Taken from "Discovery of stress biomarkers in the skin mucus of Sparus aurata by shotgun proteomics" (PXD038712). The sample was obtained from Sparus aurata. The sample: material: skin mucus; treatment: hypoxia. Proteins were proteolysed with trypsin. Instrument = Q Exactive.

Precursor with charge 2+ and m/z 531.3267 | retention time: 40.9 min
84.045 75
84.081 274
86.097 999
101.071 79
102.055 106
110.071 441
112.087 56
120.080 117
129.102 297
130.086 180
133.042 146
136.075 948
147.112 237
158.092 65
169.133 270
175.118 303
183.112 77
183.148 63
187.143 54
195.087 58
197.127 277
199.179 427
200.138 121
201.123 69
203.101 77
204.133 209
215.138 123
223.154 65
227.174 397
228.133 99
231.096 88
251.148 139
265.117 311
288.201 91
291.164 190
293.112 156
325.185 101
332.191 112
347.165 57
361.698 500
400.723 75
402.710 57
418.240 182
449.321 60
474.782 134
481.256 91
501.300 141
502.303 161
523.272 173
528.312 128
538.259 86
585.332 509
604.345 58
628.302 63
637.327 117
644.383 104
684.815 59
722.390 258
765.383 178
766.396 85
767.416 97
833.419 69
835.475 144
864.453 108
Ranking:
* ILLHGPVGAGK - confident
Modified residues: none | Formula: C49H84N14O12 | Monoisotopic mass: 1060.6393 Da | Bond coverage: 8 of 10 | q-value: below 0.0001
Annotation:
ion	m/z
y1	147.112
y2	204.133
y4	332.191
y6	528.312
y7	585.332
y8	722.390
y8^2	361.698
y9	835.475
y9^2	418.240
y10^2	474.782
b2	227.174
y1-H2O	129.102
y1-NH3	130.086
a2	199.179
PV-CO internal	169.133
HG internal	195.087
PV internal	197.127
LH-CO internal	223.154
VGA internal	228.133
LH internal	251.148
PVGA internal	325.185
K-NH3 immonium	84.081
L/I immonium	86.097
H immonium	110.071